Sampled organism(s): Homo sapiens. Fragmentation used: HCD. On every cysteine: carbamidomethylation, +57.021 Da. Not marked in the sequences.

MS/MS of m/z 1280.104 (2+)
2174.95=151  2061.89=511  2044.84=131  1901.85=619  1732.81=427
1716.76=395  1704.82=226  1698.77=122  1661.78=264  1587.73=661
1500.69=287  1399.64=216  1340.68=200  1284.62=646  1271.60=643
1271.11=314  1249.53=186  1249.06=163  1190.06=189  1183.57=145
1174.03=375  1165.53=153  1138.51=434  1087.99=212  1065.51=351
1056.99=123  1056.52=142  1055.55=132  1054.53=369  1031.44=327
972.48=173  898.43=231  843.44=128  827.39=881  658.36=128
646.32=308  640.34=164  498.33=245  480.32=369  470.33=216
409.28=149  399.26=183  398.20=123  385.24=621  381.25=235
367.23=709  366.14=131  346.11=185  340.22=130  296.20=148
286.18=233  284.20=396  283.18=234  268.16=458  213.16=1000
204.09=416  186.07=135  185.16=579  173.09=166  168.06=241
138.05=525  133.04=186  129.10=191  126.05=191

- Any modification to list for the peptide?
  No.

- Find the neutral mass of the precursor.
  Neutral mass: 2558.193 Da; formula: (m/z − 1.00728) × 2.

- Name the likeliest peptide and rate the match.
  {"VLATLCGQESTDTERAPGKDTFY": 0.99}

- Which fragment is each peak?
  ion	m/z
imm(C(cam))	133.04
internal-AT	173.09
a2	185.16
b2	213.16
internal-LAT-H2O	268.16
internal-PGK	283.18
b3	284.20
internal-LAT	286.18
b4-H2O	367.23
b4	385.24
internal-PGKD	398.20
internal-LATL	399.26
a5	470.33
b5-H2O	480.32
b5	498.33
b6-H2O	640.34
internal-PGKDTF	646.32
b6	658.36
y7	827.39
b8	843.44
y8	898.43
b9	972.48
y18++	1031.44
y9	1054.53
b20-NH3++	1056.99
b20++	1065.51
y19++	1087.99
y20++	1138.51
y21-NH3++	1165.53
y21++	1174.03
y10	1183.57
p-H2O++	1271.11
p-NH3++	1271.60
y11	1284.62
y12	1399.64
y13	1500.69
y14	1587.73
b15	1661.78
y15-H2O	1698.77
a16	1704.82
y15	1716.76
b16	1732.81
y17	1901.85
y18-NH3	2044.84
y18	2061.89
y19	2174.95